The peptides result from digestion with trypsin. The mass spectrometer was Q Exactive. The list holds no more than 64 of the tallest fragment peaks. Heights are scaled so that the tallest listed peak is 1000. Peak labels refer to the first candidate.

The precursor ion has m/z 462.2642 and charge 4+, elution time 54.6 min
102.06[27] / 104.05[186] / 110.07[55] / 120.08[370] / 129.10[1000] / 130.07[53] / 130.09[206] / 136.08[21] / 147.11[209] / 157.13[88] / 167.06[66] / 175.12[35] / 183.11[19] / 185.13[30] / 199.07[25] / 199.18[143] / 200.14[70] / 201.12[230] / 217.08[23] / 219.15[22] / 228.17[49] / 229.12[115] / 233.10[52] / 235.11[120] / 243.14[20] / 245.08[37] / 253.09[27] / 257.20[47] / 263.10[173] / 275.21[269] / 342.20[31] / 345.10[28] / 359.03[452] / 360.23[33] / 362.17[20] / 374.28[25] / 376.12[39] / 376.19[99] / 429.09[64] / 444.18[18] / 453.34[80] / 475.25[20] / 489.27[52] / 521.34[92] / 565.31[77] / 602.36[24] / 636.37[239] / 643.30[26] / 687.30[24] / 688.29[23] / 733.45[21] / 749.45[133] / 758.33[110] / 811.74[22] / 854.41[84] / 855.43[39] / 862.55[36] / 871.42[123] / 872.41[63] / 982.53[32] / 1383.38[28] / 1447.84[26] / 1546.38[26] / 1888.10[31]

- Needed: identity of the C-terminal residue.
  Lysine [K].

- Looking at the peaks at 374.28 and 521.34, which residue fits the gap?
  It works out to 147.06, which fits phenylalanine (F) (residue mass 147.07).

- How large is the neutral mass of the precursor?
  Evaluating 4 × (m/z − 1.00728) gives 1845.028 Da.

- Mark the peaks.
  y1 at 147.11, y2 at 275.21, y3 at 374.28, y4 at 521.34, y5 at 636.37, y6 at 749.45, b2 at 185.13, b8 at 871.42, y1-H2O at 129.10, y1-NH3 at 130.09, y2-H2O at 257.20, a2 at 157.13, internal DLL at 342.20, internal DND at 345.10, internal DFV at 362.17, internal IDF at 376.19, internal LIDF at 489.27, F immonium at 120.08

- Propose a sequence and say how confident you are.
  {"IAKVDNDDLLIDFVKK": "99%"}